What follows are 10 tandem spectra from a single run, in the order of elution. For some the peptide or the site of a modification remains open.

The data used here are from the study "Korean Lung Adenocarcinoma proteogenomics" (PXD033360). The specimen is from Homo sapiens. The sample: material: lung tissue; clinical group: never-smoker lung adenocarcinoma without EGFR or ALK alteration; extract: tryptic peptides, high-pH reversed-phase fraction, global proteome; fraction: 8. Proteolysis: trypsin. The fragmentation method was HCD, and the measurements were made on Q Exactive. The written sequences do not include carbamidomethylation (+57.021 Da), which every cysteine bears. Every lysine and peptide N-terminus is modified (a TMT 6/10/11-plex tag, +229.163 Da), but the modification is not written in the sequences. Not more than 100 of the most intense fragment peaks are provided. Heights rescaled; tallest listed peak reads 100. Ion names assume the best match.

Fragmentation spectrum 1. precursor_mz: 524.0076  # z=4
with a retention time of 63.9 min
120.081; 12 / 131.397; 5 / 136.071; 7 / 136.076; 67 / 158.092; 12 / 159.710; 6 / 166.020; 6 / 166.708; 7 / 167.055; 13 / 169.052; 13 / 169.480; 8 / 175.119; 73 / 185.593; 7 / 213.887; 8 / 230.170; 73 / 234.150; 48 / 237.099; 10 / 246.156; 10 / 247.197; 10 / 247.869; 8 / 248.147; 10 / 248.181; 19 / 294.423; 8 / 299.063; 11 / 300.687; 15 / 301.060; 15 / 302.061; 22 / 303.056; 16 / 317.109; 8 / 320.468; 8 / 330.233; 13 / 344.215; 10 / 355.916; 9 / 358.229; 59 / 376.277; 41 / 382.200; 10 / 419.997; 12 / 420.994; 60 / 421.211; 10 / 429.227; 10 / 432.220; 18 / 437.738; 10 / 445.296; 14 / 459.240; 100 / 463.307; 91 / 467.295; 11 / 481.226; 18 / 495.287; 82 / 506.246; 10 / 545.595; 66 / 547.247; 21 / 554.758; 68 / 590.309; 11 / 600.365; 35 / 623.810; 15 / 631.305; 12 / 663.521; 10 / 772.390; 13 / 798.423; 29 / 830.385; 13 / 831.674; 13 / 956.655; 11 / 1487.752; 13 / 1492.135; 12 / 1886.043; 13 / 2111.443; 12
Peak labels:
120.08: F immonium
158.09: y1-NH3
175.12: y1
230.17: tag ion
344.22: b1
429.23: b5^2+
432.22: y3
459.24: b2
481.23: y8^2+
545.60: y13^3+
547.25: y4
554.76: y9^2+
623.81: b8^2+
Best hit: NDNRQQFNSGRDQER, 95%
Cleavages seen: 9 of 14
Order not fixed by the main ion series: N3-Q5, S9-R11, Q13-E14

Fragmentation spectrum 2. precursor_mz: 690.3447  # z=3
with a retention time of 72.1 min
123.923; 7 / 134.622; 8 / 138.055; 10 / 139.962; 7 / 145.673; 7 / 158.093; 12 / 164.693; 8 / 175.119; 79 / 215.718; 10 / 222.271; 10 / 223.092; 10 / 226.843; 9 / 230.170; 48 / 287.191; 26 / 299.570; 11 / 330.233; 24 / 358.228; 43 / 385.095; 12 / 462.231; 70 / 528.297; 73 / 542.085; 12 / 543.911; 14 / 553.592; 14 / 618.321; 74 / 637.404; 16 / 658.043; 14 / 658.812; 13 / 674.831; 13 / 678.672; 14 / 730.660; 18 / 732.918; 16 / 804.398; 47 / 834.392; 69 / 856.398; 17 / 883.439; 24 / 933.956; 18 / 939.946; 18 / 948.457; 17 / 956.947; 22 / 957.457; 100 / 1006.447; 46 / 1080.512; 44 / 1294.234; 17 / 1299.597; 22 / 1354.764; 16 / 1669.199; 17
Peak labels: -
Best hit: unknown

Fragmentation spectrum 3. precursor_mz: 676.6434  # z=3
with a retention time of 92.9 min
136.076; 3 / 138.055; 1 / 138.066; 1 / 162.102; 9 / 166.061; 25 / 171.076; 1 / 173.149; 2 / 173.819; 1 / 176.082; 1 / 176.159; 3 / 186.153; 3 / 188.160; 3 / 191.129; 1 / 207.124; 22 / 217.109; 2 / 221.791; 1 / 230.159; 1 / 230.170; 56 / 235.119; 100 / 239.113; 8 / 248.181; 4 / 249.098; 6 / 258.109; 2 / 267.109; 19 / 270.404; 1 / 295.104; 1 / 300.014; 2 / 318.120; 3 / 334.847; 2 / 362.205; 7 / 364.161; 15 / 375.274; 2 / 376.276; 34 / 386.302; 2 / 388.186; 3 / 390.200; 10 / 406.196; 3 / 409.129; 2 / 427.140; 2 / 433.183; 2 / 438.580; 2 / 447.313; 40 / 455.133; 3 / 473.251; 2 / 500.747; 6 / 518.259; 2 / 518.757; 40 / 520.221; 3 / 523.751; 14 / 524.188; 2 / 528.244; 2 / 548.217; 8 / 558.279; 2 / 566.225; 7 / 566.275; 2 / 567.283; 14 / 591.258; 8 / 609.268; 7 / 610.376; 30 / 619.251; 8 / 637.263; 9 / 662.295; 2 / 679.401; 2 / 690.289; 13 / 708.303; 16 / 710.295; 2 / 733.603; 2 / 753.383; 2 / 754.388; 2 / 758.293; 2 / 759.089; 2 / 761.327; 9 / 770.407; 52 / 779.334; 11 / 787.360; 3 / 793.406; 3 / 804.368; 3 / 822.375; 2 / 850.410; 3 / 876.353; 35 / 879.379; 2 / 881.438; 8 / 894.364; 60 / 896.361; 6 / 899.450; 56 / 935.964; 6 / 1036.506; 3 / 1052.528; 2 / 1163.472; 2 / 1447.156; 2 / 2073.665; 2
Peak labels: -
Best hit: none found

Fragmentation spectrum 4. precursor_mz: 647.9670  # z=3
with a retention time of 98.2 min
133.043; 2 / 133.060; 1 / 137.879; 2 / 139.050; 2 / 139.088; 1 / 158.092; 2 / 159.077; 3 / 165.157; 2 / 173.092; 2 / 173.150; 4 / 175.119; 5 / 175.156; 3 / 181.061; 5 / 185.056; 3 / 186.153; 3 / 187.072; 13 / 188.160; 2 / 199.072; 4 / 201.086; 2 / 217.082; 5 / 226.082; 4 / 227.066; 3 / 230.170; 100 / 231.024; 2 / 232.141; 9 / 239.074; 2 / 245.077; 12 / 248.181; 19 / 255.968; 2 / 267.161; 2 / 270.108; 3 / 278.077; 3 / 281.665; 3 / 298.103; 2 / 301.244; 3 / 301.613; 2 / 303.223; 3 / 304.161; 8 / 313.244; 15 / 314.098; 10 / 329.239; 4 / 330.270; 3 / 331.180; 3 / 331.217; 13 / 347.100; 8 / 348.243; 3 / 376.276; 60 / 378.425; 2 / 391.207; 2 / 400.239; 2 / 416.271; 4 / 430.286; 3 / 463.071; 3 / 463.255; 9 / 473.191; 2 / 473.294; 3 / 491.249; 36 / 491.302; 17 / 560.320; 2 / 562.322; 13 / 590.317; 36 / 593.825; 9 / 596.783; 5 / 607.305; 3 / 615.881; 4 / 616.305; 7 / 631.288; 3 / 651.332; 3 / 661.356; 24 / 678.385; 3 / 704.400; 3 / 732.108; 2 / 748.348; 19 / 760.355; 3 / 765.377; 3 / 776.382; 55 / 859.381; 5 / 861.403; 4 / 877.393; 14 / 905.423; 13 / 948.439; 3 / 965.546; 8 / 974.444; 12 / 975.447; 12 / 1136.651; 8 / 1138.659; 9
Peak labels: -
Best hit: no reliable match

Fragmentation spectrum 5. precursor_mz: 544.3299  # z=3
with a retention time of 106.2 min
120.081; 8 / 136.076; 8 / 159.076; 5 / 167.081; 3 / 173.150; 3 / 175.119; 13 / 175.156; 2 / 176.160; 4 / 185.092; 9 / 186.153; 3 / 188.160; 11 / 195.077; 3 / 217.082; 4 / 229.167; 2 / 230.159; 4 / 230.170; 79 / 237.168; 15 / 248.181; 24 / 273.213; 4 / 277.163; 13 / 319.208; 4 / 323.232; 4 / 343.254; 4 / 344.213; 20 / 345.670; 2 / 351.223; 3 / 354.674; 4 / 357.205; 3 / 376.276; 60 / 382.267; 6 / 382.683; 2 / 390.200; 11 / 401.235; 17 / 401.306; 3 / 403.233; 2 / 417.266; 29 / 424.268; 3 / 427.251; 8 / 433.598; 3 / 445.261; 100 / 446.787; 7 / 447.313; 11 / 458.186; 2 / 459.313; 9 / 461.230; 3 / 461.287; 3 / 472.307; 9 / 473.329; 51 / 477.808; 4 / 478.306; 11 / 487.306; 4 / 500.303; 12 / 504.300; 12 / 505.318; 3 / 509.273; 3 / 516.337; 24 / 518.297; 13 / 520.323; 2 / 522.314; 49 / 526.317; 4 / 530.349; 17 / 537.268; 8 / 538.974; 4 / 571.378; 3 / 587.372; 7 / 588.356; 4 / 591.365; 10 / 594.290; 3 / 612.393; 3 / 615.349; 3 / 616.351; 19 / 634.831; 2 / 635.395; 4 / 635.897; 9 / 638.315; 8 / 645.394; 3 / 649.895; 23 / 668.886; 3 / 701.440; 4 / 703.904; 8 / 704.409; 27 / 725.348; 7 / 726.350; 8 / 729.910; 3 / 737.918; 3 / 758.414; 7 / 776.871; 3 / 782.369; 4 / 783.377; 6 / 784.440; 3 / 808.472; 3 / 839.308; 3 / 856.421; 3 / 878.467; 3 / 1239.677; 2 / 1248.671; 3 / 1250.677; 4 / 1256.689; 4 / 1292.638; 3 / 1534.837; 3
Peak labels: -
Best hit: unidentified

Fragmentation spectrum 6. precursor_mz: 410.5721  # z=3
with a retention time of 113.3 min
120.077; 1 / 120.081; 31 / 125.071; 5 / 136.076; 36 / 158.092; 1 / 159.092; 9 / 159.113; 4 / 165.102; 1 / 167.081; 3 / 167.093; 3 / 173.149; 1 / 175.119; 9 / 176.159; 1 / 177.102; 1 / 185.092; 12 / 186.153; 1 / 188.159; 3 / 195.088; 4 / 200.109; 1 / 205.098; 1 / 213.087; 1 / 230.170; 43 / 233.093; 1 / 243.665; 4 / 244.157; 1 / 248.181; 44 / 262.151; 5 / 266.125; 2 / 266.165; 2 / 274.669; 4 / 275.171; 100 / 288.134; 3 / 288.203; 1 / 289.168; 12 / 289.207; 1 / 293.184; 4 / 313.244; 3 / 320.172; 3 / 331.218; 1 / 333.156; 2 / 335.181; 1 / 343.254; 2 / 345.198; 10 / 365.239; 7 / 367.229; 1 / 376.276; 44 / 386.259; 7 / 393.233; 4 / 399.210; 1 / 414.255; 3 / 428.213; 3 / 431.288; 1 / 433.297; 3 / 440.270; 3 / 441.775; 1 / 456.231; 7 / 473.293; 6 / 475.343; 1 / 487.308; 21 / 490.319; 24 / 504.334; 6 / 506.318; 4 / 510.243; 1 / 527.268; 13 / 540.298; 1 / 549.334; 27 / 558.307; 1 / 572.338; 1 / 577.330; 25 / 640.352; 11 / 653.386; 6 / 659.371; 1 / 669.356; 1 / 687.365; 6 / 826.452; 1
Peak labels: -
Best hit: none found

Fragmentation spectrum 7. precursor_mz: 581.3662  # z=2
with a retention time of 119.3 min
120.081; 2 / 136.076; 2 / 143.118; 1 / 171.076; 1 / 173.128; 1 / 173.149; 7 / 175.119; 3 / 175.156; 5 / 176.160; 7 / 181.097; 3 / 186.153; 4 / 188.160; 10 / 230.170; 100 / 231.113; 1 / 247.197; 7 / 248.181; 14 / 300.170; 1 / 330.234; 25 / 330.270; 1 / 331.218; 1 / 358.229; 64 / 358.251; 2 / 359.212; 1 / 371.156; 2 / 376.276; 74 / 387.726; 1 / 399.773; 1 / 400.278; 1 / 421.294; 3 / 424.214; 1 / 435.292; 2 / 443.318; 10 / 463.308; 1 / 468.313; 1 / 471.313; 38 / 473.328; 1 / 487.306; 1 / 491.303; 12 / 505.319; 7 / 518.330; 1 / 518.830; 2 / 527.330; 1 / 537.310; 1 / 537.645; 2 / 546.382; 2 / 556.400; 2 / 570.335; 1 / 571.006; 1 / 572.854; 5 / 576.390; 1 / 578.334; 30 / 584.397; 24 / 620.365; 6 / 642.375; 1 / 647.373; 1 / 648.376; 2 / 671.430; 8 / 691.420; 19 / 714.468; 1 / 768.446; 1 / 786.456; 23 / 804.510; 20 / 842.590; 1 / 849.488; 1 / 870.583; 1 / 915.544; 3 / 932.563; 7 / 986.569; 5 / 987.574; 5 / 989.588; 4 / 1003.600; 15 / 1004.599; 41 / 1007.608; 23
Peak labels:
230.17: tag ion
330.23: a2
358.23: b2
376.28: y1
443.32: a3
471.31: b3
491.30: y2
556.40: a4
572.85: p-NH3^2+
578.33: y3
584.40: b4
671.43: b5
691.42: y4
768.45: b6-H2O
786.46: b6
804.51: y5
Best hit: AGLLSDK, 60%

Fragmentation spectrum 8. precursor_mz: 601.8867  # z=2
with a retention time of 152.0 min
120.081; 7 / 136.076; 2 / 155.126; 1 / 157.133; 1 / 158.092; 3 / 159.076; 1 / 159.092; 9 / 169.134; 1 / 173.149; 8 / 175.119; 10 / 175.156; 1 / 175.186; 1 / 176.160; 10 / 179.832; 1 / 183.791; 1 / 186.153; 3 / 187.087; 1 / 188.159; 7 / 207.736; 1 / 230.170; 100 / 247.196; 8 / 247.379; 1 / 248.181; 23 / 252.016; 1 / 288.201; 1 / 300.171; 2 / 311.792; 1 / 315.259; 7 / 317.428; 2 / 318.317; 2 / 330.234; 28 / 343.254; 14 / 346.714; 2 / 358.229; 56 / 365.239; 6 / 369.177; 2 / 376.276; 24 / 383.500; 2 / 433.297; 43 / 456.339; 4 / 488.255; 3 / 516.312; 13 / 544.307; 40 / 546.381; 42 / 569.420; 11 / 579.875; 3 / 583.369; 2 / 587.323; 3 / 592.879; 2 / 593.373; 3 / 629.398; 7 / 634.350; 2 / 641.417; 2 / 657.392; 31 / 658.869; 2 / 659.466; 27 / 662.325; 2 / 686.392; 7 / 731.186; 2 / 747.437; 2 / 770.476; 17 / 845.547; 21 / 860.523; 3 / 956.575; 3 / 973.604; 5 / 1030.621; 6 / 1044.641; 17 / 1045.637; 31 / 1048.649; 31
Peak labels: -
Best hit: unassigned

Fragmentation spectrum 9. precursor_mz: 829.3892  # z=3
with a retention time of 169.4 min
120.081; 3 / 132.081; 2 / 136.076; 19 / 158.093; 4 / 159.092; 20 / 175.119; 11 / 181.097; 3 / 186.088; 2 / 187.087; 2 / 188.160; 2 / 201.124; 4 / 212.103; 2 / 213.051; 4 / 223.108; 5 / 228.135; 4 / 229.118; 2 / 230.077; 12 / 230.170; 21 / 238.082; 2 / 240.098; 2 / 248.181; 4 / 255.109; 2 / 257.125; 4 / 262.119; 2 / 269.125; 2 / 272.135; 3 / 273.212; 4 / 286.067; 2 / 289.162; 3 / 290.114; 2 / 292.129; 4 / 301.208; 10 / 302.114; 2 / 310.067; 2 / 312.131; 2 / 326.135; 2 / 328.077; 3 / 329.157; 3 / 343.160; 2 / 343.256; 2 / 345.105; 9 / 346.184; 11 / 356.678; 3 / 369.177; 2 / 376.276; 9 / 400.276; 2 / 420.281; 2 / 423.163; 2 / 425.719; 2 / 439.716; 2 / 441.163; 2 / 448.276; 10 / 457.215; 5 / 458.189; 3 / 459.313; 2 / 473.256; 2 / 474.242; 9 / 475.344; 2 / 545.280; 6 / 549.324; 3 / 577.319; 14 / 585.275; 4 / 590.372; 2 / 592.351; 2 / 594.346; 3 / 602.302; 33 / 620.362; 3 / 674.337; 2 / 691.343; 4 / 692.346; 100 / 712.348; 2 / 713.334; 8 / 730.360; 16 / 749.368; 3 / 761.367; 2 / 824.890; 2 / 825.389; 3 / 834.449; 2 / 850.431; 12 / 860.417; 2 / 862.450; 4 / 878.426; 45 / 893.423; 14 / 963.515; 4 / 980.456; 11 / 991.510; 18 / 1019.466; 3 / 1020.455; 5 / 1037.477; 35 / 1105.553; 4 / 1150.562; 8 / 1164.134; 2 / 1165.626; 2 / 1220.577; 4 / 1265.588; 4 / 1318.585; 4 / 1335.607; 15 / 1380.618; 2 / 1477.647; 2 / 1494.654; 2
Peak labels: -
Best hit: none found
Several fragments fit a peptide of similar m/z: AFEDWLNDDLGSYQGAQGNR (3+, m/z 829.06): y1 175.12, y2 289.16, y3 346.18, b2 448.28, y4 474.24, y5 545.28, b3 577.32, y6 602.30, b4 692.35, y7 730.36, b5 878.43, y8 893.42, y9 980.46, b6 991.51, y10 1037.48, b7 1105.55, y11 1150.56, b8 1220.58, y12 1265.59, b9 1335.61, y13 1380.62, y14 1494.65

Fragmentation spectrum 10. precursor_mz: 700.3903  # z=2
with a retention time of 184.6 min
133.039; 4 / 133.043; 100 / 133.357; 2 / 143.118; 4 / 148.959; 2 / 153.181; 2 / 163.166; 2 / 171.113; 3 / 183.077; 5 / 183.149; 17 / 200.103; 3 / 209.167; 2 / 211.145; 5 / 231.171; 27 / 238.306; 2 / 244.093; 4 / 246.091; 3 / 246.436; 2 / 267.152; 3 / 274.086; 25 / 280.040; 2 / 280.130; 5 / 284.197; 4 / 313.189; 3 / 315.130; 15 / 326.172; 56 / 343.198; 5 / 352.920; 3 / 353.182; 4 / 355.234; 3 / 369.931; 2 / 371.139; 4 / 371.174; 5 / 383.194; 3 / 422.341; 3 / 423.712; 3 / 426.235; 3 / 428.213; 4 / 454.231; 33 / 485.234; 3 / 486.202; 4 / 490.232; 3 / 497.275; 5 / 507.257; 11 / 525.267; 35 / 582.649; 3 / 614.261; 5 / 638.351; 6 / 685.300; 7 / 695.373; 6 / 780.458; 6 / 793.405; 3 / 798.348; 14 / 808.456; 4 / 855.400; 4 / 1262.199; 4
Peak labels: -
Best hit: unknown